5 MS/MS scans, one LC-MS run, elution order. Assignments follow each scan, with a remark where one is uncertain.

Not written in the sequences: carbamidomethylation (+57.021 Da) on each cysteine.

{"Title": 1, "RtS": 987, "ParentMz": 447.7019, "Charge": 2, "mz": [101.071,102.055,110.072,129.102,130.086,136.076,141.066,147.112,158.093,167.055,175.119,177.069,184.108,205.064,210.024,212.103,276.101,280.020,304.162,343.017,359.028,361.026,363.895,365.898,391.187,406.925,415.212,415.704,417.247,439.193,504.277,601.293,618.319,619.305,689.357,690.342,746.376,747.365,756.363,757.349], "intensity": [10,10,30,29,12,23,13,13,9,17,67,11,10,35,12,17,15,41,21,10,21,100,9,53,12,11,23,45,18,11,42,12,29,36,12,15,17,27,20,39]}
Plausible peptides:
#1 M[Oxidation]GAN[Deamidated]SLER (0.99)
Modified residues: oxidation on M1 and deamidation on N4; Mass error: -2.3 ppm; Protein match: Heterogeneous nuclear ribonucleoprotein M (Hnrnpm, Q9D0E1)
Fragment assignments:
102.055,E immonium
141.066,b2-64
158.093,y1-17
175.119,y1
177.069,a2
205.064,b2
212.103,b3-64
276.101,b3
304.162,y2
415.704,parent-64^2+
417.247,y3
439.193,parent-17^2+
504.277,y4
601.293,y5-18
619.305,y5
690.342,y6
747.365,y7

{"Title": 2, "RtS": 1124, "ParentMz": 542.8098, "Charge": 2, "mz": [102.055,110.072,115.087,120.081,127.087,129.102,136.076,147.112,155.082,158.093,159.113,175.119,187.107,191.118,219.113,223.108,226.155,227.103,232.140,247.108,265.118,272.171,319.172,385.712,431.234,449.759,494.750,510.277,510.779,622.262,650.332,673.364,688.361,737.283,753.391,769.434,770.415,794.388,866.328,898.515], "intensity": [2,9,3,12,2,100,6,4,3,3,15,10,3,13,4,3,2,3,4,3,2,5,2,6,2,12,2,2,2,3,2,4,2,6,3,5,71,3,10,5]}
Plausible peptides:
#1 SVKPQ[Deamidated]LAQGR (0.85)
#2 SVKPQLAQ[Deamidated]GR (0.10)
Modified residues: deamidation on Q5; Mass error: +1.3 ppm; Protein match: Protein LSM14 homolog A (Lsm14a, Q8K2F8)
Fragment assignments (first sequence):
158.093,y1-17
159.113,a2
175.119,y1
187.107,b2
232.140,y2
385.712,y7^2+
431.234,y4
449.759,y8^2+
673.364,y6
753.391,y7-17
770.415,y7
898.515,y8

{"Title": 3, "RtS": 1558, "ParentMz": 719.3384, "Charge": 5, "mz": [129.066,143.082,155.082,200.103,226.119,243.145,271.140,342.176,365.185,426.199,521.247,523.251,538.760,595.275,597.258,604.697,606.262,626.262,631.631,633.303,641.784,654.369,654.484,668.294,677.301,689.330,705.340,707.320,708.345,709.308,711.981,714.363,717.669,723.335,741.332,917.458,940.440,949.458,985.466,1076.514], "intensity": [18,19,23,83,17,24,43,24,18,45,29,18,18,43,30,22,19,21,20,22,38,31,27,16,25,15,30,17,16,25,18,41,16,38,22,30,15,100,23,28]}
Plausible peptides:
#1 SSGPPPPSGSSGSEAAAGAAAPASQHPATGTGAVQTEAM[Oxidation]K as its M+1 isotope (0.60)
Fragment assignments:
200.103,int AAG
271.140,int AAAG
365.185,y3
426.199,b5
521.247,int PASQH
523.251,b6
595.275,y5
633.303,y19^3+
723.335,y6
917.458,y19-64^2+
949.458,y19^2+

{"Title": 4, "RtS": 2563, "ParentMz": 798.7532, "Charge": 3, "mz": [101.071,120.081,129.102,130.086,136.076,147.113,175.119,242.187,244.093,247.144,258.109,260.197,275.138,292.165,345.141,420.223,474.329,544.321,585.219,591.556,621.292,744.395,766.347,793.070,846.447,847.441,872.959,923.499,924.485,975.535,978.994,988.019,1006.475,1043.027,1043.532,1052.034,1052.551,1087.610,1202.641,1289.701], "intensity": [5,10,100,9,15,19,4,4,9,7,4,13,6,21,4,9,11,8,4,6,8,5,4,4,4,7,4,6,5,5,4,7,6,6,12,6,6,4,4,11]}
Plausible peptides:
#1 YKQETDQLVSNLKEEN[Deamidated]TLLK (0.90)
#2 YKQETDQLVSN[Deamidated]LKEENTLLK (0.05)
Modified residues: deamidation on N16; Mass error: +2.2 ppm; Protein match: Unconventional myosin-Va (Myo5a, Q99104)
Fragment assignments (first sequence):
101.071,Q immonium
129.102,y1-18
130.086,y1-17
136.076,Y immonium
147.113,y1
242.187,y2-18
244.093,int DQ
258.109,int QE
260.197,y2
275.138,b4^2+
292.165,b2
345.141,int TDQ
420.223,b3
474.329,y4
744.395,y19^3+
793.070,parent-17^3+
847.441,y7
872.959,y15^2+
923.499,y16^2+
975.535,y8
978.994,y17-18^2+
988.019,y17^2+
1006.475,b8
1043.027,y18-18^2+
1043.532,y18-17^2+
1052.034,y18^2+
1202.641,y10
1289.701,y11

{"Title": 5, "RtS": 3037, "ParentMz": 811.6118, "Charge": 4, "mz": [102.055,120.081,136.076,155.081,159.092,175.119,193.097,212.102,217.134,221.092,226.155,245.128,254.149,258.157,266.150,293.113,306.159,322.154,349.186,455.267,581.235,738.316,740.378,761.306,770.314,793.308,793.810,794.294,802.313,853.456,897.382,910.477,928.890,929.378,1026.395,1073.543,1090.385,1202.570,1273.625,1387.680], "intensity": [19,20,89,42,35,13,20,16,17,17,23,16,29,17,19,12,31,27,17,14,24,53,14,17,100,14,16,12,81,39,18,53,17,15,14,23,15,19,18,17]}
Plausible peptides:
#1 FPPLGGGGGIGYEANPGVPPATMSGSM[Dioxidation]MGSDM[Oxidation]R (0.15)
#2 FPPLGGGGGIGYEANPGVPPATM[Oxidation]SGSMM[Dioxidation]GSDMR (0.10)
#3 FPPLGGGGGIGYEANPGVPPATM[Oxidation]SGSM[Dioxidation]MGSDMR (0.10)
Fragment assignments (first sequence):
102.055,E immonium
120.081,F immonium
136.076,Y immonium
155.081,int PG
175.119,y1
193.097,int GY-28
212.102,int NP
217.134,a2
221.092,int GY
245.128,b2
254.149,int PGV
258.157,y2-64
266.150,int PPA
293.113,int YE
322.154,y2
455.267,b4
581.235,y5
740.378,b9
770.314,y15-64^2+
793.308,y15-18^2+
793.810,y15-17^2+
802.313,y15^2+
853.456,b10
910.477,b11
928.890,y18^2+
1073.543,b12
1202.570,b13
1273.625,b14
1387.680,b15

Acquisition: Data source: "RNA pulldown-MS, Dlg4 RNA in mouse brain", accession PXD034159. The sample under study is from Mus musculus. Experimental condition: material: brain lysate; extract: RNA pulldown eluate (biotin elution). Enzymatic digestion was performed using trypsin. Mass spectrometer used: Q Exactive HF.